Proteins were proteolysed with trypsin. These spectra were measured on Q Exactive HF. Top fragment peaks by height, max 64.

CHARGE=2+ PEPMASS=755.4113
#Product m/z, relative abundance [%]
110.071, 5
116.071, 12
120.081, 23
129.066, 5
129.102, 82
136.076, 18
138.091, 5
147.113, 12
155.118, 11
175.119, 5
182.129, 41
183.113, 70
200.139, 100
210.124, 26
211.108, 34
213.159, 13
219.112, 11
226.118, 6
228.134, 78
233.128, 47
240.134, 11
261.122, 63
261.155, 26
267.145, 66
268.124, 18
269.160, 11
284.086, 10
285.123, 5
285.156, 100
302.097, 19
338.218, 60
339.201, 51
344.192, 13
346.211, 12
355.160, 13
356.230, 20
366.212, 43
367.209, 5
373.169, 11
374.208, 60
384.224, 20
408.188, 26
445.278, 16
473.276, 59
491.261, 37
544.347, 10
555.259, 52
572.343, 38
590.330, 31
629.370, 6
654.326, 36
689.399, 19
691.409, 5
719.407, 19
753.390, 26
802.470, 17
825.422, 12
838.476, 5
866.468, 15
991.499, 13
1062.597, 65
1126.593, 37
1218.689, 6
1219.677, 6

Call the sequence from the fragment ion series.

For precursor m/z 755.4113 and charge 2+: neutral mass 1508.808 Da.

y series, reading in from the C-terminus, initial value water plus a proton (19.018):
y1 147.113: +128.095 = K
y2 261.155: +114.042 = N
y3 408.188: +147.033 = M(+15.99)
y4 555.259: +147.071 = F
y5 654.326: +99.067 = V
y6 753.390: +99.064 = V
y? 1126.593: +373.203 = an unassigned stretch
From the end of the y ladder to the whole peptide (MH+): 383.22 = an unassigned stretch

b ladder as read from the N-terminus, with a proton (1.007) as the base:
b2 228.134: +227.127 = a gap, perhaps A + R, or L/I + N, or Q + V
b3 285.156: +57.022 = G
b4 384.224: +99.068 = V

Combined: [gap 227.127]GV[gap 373.203]VVFM(+15.99)NK. These steps give only the mass of each gap.

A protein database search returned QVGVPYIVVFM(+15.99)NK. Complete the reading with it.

- QV: calculated 227.127, observed 227.127
- PYI: calculated 373.200, observed 373.203
The peptide's calculated mass is 1508.806 Da.

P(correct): 99%
Ions assigned: 147.113 is y1; 261.155 is y2; 408.188 is y3; 555.259 is y4; 654.326 is y5; 753.390 is y6; 1126.593 is y9; 228.134 is b2; 285.156 is b3; 384.224 is b4; 129.102 is y1-H2O; 344.192 is y3-CH4SO; 491.261 is y4-CH4SO; 590.330 is y5-CH4SO; 689.399 is y6-CH4SO; 802.470 is y7-CH4SO; 1062.597 is y9-CH4SO; 1218.689 is y11-CH4SO; 210.124 is b2-H2O; 211.108 is b2-NH3; 267.145 is b3-H2O; 366.212 is b4-H2O; 838.476 is b8-H2O; 200.139 is a2; 356.230 is a4; 213.159 is internal IV; 233.128 is internal PY-CO; 261.122 is internal PY; 346.211 is internal VVF; 374.208 is internal PYI; 473.276 is internal VPYI; 572.343 is internal PYIVV; 719.407 is internal PYIVVF; 120.081 is Imm-F; 136.076 is Imm-Y; 367.209 is b4-H2O isotope; 1219.677 is y11-CH4SO isotope